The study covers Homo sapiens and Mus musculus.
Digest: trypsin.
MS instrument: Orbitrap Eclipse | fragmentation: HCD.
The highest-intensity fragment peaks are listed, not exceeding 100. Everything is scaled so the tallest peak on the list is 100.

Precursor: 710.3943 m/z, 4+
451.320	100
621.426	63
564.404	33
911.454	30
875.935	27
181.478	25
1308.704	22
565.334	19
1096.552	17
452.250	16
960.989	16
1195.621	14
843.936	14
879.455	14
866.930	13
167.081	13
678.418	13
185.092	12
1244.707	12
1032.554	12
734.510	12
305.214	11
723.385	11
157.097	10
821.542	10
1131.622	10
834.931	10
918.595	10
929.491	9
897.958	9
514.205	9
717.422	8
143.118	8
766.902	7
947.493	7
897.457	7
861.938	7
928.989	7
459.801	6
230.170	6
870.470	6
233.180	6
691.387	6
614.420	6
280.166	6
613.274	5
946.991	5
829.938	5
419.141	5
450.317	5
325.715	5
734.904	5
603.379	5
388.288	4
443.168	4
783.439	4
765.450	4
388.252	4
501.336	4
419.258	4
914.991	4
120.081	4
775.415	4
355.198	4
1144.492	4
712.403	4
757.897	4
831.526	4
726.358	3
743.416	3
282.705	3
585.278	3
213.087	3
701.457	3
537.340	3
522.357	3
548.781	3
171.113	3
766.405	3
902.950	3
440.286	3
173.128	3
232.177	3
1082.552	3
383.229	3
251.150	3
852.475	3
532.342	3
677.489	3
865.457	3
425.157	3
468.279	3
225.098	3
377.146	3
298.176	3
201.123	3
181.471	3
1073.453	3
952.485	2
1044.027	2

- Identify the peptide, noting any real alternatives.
  (+304.21)-M(+15.99)LISSEDVLHSW(+31.99)AVPSLGLK(+304.21)
Estimated confidence: fairly confident

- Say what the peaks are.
  143.118: internal-AV-CO | 157.097: internal-PS-CO | 167.081: internal-PS-H2O | 171.113: internal-AV | 173.128: internal-IS-CO | 185.092: internal-PS | 201.123: internal-IS | 225.098: internal-HS | 251.150: internal-LH | 280.166: internal-PSL-H2O | 282.705: y2²⁺ | 298.176: internal-PSL | 305.214: whole tag | 355.198: internal-AVPS | 377.146: internal-SW(+31.99)A | 419.141: internal-SSED | 425.157: internal-HSW(+31.99)-H2O | 443.168: internal-HSW(+31.99) | 451.320: y1 | 452.250: b1 | 459.801: y6²⁺ | 468.279: internal-PSLGL | 501.336: b2-CH4SO | 514.205: internal-HSW(+31.99)A | 537.340: a2 | 564.404: y2 | 565.334: b2 | 614.420: b3-CH4SO | 621.426: y3 | 678.418: b3 | 701.457: b4-CH4SO | 723.385: b10²⁺ | 734.510: y4 | 757.897: b11-H2O²⁺ | 765.450: b4 | 766.902: b11²⁺ | 821.542: y5 | 852.475: b5 | 866.930: b12-H2O²⁺ | 875.935: b12²⁺ | 911.454: b13²⁺ | 918.595: y6 | 960.989: b14²⁺ | 1032.554: b7-CH4SO | 1044.027: b16-H2O²⁺ | 1096.552: b7 | 1131.622: b8-CH4SO | 1195.621: b8 | 1244.707: b9-CH4SO | 1308.704: b9

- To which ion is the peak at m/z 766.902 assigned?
  m/z: 766.902 | Ion: b11²⁺ | Description: the first 11 residues (MLISSEDVLHS), charge 2+

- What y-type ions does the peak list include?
  y1, y2, y3, y4, y5 and y6.